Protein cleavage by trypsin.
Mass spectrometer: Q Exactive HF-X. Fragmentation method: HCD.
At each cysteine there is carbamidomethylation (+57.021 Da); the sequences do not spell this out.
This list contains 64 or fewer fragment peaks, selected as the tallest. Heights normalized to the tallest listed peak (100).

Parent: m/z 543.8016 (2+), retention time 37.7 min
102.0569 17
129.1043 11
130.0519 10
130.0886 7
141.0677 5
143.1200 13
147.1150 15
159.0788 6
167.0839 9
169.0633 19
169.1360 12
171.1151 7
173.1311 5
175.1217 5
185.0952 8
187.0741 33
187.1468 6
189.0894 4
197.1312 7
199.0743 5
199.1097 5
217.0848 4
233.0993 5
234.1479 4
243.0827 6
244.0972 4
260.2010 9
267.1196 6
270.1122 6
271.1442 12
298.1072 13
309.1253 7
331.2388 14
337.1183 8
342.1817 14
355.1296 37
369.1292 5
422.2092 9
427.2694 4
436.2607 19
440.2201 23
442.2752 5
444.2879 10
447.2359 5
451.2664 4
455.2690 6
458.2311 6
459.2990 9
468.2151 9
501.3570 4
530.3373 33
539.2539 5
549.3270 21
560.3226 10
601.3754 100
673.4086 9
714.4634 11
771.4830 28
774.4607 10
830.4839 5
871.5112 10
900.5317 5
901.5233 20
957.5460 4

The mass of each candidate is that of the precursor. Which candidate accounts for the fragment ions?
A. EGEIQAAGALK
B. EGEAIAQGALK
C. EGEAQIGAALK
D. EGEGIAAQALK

It is D, EGEGIAAQALK.

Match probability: 99%
Fragment matches: a1 (102.0569) | y1-H2O (129.1043) | y1-NH3 (130.0886) | int. GI-CO (143.1200) | y1 (147.1150) | a2 (159.0788) | b2-H2O (169.0633) | int. GI (171.1151) | b2 (187.0741) | int. GEG (244.0972) | y2 (260.2010) | int. AAQ (271.1442) | b3-H2O (298.1072) | y3 (331.2388) | int. AAQA (342.1817) | b4-H2O (355.1296) | y4-NH3 (442.2752) | y4 (459.2990) | b5-H2O (468.2151) | y5 (530.3373) | b6-H2O (539.2539) | y6 (601.3754) | y7 (714.4634) | y8 (771.4830) | y9 (900.5317) | y10 (957.5460)